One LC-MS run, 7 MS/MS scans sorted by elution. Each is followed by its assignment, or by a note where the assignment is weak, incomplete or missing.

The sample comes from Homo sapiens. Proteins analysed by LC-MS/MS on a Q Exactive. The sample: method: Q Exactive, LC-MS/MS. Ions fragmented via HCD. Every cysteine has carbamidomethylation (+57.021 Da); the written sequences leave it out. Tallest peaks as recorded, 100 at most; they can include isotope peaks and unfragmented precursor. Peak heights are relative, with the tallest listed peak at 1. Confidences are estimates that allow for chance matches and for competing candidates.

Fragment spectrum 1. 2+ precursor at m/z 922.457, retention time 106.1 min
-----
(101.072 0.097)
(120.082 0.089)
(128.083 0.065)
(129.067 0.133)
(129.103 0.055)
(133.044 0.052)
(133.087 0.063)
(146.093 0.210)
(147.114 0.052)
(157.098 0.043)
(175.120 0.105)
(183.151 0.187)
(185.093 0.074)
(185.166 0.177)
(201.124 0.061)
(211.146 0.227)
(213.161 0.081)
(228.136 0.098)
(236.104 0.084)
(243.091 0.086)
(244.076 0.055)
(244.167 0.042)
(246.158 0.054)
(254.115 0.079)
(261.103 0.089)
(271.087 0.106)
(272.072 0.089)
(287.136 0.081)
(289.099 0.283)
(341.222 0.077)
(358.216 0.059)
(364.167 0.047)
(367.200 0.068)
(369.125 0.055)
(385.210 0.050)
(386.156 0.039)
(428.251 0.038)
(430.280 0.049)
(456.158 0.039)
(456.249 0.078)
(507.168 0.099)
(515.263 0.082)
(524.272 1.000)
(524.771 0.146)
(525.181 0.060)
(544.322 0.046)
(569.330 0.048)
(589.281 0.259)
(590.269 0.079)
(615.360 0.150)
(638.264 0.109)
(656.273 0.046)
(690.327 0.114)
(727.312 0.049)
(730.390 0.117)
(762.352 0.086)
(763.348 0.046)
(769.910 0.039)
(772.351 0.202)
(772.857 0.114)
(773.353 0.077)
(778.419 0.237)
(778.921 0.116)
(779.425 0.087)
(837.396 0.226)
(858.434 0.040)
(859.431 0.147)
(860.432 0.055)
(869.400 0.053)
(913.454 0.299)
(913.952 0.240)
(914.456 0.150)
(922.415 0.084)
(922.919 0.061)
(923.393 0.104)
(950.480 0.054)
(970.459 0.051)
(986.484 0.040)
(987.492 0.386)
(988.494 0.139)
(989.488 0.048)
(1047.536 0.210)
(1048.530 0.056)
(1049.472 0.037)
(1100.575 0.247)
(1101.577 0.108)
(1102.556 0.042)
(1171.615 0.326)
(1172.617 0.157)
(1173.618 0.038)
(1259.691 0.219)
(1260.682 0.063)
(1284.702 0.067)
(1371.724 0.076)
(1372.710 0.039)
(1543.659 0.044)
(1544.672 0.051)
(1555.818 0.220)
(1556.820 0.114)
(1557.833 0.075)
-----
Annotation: y_1+ at 175.120; y_2+ at 246.158; y_4+ at 430.280; y_5+ at 544.322; y_6+ at 615.360; y_7+ at 730.390; y_8+ at 859.431; y_9+ at 987.492; y_10+ at 1100.575; y_11+ at 1171.615; y_12+ at 1284.702; y_13+ at 1371.724; y_15+ at 1555.818; y_15++ at 778.419; y_16++ at 858.434; b_2+ at 289.099; b_3+ at 386.156; y_9-NH3+ at 970.459; b_2-H2O+ at 271.087; b_2-NH3+ at 272.072; b_3-NH3+ at 369.125; b_4-NH3+ at 456.158; b_6-NH3+ at 656.273; b_7-NH3+ at 727.312; a_1+ at 101.072; a_2+ at 261.103; parent-H2O++ at 913.454; int PSSL at 385.210; int PSSLA at 456.249; int PSSLAI at 569.330; Imm-C(cam) at 133.044; y_15++ isotope at 778.921; y_15++ 2nd isotope at 779.425; y_8+ isotope at 860.432; parent-H2O++ isotope at 913.952; parent-H2O++ 2nd isotope at 914.456; y_9+ isotope at 988.494; y_10+ isotope at 1101.577; y_11+ isotope at 1172.617; y_11+ 2nd isotope at 1173.618; y_15+ isotope at 1556.820; y_15+ 2nd isotope at 1557.833
Sequences that fit:
1. QCPSSLAIQEN[Deamidated]ANALAR [confident]

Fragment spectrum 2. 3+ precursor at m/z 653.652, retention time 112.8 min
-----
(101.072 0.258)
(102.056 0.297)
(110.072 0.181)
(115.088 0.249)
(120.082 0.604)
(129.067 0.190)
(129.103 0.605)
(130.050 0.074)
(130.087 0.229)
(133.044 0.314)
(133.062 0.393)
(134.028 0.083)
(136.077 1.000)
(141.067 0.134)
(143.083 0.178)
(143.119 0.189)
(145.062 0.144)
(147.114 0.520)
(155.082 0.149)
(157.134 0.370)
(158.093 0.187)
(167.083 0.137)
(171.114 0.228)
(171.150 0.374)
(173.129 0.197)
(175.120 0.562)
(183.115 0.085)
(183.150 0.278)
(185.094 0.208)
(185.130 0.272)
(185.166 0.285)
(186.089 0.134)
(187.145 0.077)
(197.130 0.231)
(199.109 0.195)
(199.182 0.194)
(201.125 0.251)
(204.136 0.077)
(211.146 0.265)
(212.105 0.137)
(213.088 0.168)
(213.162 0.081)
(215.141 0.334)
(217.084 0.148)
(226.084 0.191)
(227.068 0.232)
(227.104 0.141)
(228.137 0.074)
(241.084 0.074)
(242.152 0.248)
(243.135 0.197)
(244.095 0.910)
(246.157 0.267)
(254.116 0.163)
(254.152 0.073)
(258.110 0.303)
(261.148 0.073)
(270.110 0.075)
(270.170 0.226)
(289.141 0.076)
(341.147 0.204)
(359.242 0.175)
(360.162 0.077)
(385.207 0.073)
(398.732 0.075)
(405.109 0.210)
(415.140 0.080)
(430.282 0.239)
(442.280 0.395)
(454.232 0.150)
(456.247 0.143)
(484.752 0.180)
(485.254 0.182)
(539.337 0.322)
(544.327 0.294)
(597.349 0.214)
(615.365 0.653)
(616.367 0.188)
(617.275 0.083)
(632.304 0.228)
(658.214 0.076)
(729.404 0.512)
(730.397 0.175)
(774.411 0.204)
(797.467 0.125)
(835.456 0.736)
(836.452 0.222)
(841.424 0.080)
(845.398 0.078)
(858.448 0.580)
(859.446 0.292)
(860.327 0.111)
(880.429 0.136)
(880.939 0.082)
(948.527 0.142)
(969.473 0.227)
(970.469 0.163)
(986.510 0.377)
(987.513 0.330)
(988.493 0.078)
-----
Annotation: y_1+ at 175.120; y_2+ at 246.157; y_3+ at 359.242; y_4+ at 430.282; y_5+ at 544.327; y_6+ at 615.365; y_7+ at 729.404; y_8+ at 858.448; y_9+ at 986.510; b_3+ at 405.109; y_1-NH3+ at 158.093; y_8-NH3+ at 841.424; y_9-NH3+ at 969.473; y_9-H2O++ at 484.752; b_2-H2O+ at 227.068; b_6-H2O+ at 658.214; a_2+ at 217.084; int PSSLA at 456.247; Imm-Q at 101.072; Imm-E at 102.056; Imm-C(cam) at 133.044; y_9-H2O++ isotope at 485.254; y_6+ isotope at 616.367; y_8+ isotope at 859.446; y_9-NH3+ isotope at 970.469; y_9+ isotope at 987.513
Sequences that fit:
1. DQ[Deamidated]CPSSLAIQENANALAR [fairly confident]
2. DQCPSSLAIQENANALAR via the M+1 peak [doubtful]
A deamidated peptide is hard to tell from a heavier isotope of the unmodified one.

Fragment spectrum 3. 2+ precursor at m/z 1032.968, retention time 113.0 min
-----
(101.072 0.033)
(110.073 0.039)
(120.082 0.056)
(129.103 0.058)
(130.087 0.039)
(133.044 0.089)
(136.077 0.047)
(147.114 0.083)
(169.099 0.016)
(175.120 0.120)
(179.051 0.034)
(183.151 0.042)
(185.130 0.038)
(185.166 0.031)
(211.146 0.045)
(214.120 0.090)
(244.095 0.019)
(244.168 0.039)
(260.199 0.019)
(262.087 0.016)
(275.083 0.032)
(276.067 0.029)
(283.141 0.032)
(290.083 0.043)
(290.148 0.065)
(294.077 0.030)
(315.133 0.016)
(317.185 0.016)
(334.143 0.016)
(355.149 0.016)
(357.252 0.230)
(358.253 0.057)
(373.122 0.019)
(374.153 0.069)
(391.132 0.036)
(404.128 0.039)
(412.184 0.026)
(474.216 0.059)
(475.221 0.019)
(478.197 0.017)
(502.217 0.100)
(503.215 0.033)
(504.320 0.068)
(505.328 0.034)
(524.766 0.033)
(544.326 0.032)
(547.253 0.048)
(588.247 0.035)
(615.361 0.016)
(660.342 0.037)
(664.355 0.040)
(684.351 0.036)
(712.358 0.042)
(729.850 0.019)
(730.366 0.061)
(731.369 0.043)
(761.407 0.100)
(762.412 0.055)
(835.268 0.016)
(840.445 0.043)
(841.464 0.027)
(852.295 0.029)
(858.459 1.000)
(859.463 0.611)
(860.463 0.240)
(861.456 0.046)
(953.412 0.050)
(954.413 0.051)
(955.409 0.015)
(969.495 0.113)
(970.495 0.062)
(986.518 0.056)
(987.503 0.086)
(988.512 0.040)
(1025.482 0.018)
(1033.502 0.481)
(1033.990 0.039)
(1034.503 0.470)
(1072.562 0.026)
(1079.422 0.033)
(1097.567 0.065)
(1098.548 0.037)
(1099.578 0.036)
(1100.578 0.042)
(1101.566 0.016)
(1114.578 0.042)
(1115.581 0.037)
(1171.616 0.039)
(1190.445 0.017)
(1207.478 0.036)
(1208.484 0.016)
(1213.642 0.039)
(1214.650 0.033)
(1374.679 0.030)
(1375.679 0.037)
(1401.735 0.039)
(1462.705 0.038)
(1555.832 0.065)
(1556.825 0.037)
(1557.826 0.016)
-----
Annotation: y_1+ at 147.114; y_2+ at 260.199; y_3+ at 357.252; y_4+ at 504.320; y_5+ at 664.355; y_6+ at 761.407; y_7+ at 858.459; y_8+ at 986.518; b_2+ at 214.120; b_3+ at 374.153; b_9+ at 1079.422; b_10+ at 1207.478; y_1-H2O+ at 129.103; y_1-NH3+ at 130.087; y_8-NH3+ at 969.495; y_9-NH3+ at 1098.548; b_10-NH3+ at 1190.445; int PL-CO at 183.151; int PL at 211.146; int CE-CO at 262.087; int NC at 275.083; int CE at 290.083; int PPC at 355.149; int CET-H2O at 373.122; int CET at 391.132; int NCE at 404.128; int PPCF at 502.217; int PPCFPL at 712.358; Imm-Q at 101.072; Imm-F at 120.082; Imm-C(cam) at 133.044; y_3+ isotope at 358.253; y_4+ isotope at 505.328; y_6+ isotope at 762.412; y_7+ isotope at 859.463; y_7+ 2nd isotope at 860.463; y_8-NH3+ isotope at 970.495; b_10+ isotope at 1208.484
Sequences that fit:
1. VNCETSCVQ[Deamidated]QPPCFPLK [tentative]
2. VN[Deamidated]CETSCVQQPPCFPLK [doubtful]
3. VNCETSCVQQ[Deamidated]PPCFPLK [doubtful]
These differ only in where the modification sits.

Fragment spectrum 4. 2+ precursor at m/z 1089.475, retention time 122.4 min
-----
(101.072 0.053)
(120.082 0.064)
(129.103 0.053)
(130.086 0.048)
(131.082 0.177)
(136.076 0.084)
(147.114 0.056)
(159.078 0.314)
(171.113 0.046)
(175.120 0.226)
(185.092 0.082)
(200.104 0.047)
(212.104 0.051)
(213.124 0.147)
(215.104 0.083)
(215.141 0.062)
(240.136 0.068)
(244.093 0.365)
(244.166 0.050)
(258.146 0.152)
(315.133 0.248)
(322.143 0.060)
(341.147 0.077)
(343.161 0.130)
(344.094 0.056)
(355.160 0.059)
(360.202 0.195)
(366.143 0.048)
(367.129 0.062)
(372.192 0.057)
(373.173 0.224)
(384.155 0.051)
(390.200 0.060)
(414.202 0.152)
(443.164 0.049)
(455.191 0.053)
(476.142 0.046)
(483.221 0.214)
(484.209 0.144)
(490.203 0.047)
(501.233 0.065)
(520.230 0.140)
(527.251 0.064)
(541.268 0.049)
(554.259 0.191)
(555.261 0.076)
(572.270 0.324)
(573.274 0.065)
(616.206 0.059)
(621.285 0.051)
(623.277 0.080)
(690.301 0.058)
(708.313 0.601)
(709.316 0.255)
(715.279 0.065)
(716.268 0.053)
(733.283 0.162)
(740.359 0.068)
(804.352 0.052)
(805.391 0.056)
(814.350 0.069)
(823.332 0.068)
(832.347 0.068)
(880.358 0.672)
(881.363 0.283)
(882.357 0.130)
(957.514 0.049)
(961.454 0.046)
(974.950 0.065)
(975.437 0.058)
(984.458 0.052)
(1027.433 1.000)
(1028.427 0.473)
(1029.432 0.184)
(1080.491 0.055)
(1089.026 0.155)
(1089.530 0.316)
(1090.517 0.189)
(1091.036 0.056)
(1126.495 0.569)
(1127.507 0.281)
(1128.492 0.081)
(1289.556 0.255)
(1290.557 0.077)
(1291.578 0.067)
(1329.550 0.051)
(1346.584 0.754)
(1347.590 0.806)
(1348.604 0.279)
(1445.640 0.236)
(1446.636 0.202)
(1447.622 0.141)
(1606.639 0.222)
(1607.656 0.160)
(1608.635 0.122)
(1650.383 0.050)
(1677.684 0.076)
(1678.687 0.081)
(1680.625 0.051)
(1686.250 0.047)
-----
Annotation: y_1+ at 175.120; y_3+ at 360.202; y_4+ at 520.230; y_5+ at 621.285; y_6+ at 708.313; y_7+ at 823.332; y_8+ at 880.358; y_9+ at 1027.433; y_10+ at 1126.495; y_11+ at 1289.556; y_12+ at 1346.584; y_13+ at 1445.640; b_2+ at 159.078; b_3+ at 258.146; b_4+ at 373.173; b_5+ at 501.233; b_6+ at 572.270; y_6-H2O+ at 690.301; y_12-NH3+ at 1329.550; b_3-H2O+ at 240.136; b_4-H2O+ at 355.160; b_5-H2O+ at 483.221; b_5-NH3+ at 484.209; b_6-H2O+ at 554.259; b_7-NH3+ at 715.279; b_8-NH3+ at 814.350; a_2+ at 131.082; int AV at 171.113; int QA at 200.104; int VD at 215.104; int DQ at 244.093; int DQA at 315.133; int VDQ at 343.161; int AVDQ at 414.202; Imm-Q at 101.072; Imm-F at 120.082; Imm-Y at 136.076; b_6-H2O+ isotope at 555.261; b_6+ isotope at 573.274; y_6+ isotope at 709.316; y_8+ isotope at 881.363; y_9+ isotope at 1028.427; y_9+ 2nd isotope at 1029.432; y_10+ isotope at 1127.507; y_11+ isotope at 1290.557; y_12+ isotope at 1347.590; y_12+ 2nd isotope at 1348.604; y_13+ isotope at 1446.636
Sequences that fit:
1. SAVDQACVGYVFGDSTCGQR via the M+1 peak [leaning]
2. SAVDQ[Deamidated]ACVGYVFGDSTCGQR [doubtful]
A deamidated peptide is hard to tell from a heavier isotope of the unmodified one.

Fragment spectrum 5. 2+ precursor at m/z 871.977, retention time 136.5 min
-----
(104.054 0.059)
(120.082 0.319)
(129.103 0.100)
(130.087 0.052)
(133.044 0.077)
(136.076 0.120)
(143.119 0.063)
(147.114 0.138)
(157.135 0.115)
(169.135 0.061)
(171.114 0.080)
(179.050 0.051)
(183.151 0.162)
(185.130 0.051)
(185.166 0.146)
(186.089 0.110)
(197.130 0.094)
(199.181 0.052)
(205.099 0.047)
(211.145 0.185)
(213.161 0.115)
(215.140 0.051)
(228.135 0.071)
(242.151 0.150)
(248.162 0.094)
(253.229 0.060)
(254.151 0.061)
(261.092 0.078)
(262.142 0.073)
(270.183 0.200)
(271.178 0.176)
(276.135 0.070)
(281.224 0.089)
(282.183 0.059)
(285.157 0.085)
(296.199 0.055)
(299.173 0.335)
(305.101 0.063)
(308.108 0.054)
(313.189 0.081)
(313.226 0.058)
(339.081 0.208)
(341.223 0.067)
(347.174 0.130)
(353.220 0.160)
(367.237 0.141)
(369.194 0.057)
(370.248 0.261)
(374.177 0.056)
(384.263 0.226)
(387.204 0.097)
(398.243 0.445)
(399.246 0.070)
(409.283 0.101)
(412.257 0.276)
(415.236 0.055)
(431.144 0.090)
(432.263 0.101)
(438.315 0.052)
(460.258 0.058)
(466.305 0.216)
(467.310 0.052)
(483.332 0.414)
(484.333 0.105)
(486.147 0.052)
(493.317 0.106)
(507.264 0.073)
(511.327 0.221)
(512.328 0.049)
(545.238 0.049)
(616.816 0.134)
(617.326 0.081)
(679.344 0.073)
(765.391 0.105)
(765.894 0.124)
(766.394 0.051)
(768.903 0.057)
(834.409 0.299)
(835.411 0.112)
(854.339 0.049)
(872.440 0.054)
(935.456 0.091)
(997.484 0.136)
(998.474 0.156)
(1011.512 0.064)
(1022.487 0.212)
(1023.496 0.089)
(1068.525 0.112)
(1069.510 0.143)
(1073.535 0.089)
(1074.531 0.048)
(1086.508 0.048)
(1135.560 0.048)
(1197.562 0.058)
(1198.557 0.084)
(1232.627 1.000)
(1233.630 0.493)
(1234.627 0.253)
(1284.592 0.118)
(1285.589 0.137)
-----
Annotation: y_1+ at 147.114; y_2+ at 262.142; y_7+ at 834.409; y_8+ at 935.456; y_9+ at 1022.487; y_11+ at 1232.627; y_11++ at 616.816; y_15++ at 765.894; b_2+ at 213.161; b_3+ at 270.183; b_4+ at 341.223; b_5+ at 398.243; b_6+ at 511.327; y_1-H2O+ at 129.103; y_1-NH3+ at 130.087; b_6-H2O+ at 493.317; a_2+ at 185.166; a_4+ at 313.226; a_5+ at 370.248; a_6+ at 483.332; int GAG at 186.089; int LGA at 242.151; int LGAG at 299.173; Imm-C(cam) at 133.044; b_5+ isotope at 399.246; a_6+ isotope at 484.333; b_6+ isotope at 512.328; y_15++ isotope at 766.394; y_7+ isotope at 835.411; y_9+ isotope at 1023.496; y_11+ isotope at 1233.630; y_11+ 2nd isotope at 1234.627
Sequences that fit:
1. VLGAGLPISTPCTTIN[Deamidated]K [confident]

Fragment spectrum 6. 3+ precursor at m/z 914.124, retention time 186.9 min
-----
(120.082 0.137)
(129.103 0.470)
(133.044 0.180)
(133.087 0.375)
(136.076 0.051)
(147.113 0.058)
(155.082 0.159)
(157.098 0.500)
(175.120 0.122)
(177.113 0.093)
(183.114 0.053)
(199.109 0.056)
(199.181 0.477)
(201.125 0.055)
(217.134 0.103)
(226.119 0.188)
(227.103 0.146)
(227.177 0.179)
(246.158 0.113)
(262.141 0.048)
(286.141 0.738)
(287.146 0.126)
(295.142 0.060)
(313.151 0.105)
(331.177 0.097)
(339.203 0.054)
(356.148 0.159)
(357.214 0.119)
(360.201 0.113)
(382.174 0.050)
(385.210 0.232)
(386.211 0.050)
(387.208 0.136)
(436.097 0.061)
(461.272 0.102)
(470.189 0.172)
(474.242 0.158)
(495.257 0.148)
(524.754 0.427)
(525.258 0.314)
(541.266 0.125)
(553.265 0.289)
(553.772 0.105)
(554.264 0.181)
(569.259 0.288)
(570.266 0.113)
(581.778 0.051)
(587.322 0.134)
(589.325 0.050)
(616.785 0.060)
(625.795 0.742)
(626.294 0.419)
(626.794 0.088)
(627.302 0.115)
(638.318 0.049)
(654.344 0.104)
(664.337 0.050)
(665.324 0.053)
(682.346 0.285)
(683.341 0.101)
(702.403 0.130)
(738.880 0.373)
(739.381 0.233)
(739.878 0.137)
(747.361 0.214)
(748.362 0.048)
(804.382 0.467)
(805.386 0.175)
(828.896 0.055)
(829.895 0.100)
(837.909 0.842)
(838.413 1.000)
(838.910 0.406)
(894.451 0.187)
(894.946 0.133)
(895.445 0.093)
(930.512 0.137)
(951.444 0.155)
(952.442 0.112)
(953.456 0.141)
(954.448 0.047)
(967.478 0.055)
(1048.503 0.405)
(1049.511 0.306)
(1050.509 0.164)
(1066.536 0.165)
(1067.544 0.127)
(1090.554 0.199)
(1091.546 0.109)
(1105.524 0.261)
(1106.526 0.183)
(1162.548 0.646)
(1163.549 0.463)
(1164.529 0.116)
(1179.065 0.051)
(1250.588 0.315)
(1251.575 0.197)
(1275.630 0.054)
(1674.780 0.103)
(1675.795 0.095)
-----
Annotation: y_1+ at 175.120; y_2+ at 246.158; y_3+ at 360.201; y_4+ at 474.242; y_5+ at 587.322; y_6+ at 747.361; y_7+ at 804.382; y_8+ at 951.444; y_9+ at 1048.503; y_9++ at 524.754; y_10+ at 1105.524; y_10++ at 553.265; y_11+ at 1162.548; y_11++ at 581.778; y_12+ at 1275.630; y_12++ at 638.318; y_17++ at 837.909; y_18++ at 894.451; b_2+ at 157.098; b_3+ at 286.141; b_4+ at 385.210; b_9+ at 953.456; b_10+ at 1066.536; y_17-H2O++ at 828.896; a_2+ at 129.103; a_4+ at 357.214; int PG at 155.082; int SL-H2O at 183.114; int PE-CO at 199.109; int SL at 201.125; int PGA at 226.119; int PE at 227.103; int PGAS at 313.151; int LPGA at 339.203; int PEE at 356.148; int PEEN at 470.189; int PEENV at 569.259; int PEENVL at 682.346; Imm-F at 120.082; Imm-C(cam) at 133.044; b_3+ isotope at 287.146; b_4+ isotope at 386.211; y_9++ isotope at 525.258; int PEENV isotope at 570.266; y_6+ isotope at 748.362; y_7+ isotope at 805.386; y_17++ isotope at 838.413; y_17++ 2nd isotope at 838.910; y_18++ isotope at 894.946; y_18++ 2nd isotope at 895.445; y_8+ isotope at 952.442; y_9+ isotope at 1049.511; y_9+ 2nd isotope at 1050.509; b_10+ isotope at 1067.544; y_10+ isotope at 1106.526; y_11+ isotope at 1163.549
Sequences that fit:
1. GVEVPEENVLPGASSLGGPFGCLNNAR [confident]

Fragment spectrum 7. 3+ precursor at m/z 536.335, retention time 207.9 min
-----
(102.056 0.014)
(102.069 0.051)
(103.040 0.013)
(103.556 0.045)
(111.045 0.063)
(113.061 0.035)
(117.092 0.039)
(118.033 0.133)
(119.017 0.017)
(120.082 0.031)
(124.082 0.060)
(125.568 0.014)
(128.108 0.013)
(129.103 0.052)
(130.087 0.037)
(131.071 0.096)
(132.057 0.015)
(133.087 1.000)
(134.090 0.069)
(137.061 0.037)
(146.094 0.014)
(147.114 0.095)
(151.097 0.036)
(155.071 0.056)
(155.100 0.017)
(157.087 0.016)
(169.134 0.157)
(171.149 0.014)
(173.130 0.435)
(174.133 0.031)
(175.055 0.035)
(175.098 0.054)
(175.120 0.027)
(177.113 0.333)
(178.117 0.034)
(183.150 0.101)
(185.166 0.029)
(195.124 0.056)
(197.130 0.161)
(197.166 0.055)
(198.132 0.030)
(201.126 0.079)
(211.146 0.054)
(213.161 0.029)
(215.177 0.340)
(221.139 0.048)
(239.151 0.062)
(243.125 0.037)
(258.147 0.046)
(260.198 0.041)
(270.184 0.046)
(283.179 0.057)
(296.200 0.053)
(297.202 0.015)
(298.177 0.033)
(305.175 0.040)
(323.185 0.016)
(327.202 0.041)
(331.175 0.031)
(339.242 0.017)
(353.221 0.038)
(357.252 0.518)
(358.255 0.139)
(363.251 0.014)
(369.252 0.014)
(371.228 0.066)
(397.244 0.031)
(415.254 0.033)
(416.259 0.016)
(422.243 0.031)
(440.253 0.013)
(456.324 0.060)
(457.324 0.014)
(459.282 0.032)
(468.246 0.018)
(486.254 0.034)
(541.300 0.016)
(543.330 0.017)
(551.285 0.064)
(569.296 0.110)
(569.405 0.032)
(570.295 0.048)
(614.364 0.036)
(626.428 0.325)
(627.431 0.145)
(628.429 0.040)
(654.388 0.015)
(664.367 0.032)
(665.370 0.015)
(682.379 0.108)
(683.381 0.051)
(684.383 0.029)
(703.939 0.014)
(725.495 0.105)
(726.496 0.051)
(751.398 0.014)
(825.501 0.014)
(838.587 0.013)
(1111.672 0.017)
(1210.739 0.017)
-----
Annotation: y_1+ at 147.114; y_2+ at 260.198; y_3+ at 357.252; y_4+ at 456.324; y_5+ at 569.405; y_6+ at 626.428; y_7+ at 725.495; y_7++ at 363.251; y_8+ at 838.587; y_11+ at 1111.672; y_12+ at 1210.739; y_14++ at 703.939; b_2+ at 201.126; b_3+ at 298.177; b_4+ at 397.244; y_1-H2O+ at 129.103; y_1-NH3+ at 130.087; y_3-H2O+ at 339.242; b_8-H2O+ at 751.398; a_2+ at 173.130; a_3+ at 270.184; a_4+ at 369.252; int PVV at 296.200; int PVVG at 353.221; int PVVGS at 440.253; int PVVGSQ[Deamidated] at 569.296; a_2+ isotope at 174.133; int PVV isotope at 297.202; y_3+ isotope at 358.255; y_4+ isotope at 457.324; int PVVGSQ[Deamidated] isotope at 570.295; y_6+ isotope at 627.431; y_6+ 2nd isotope at 628.429; y_7+ isotope at 726.496
Sequences that fit:
1. SLPVVGSQ[Deamidated]LVGLVPLK [confident]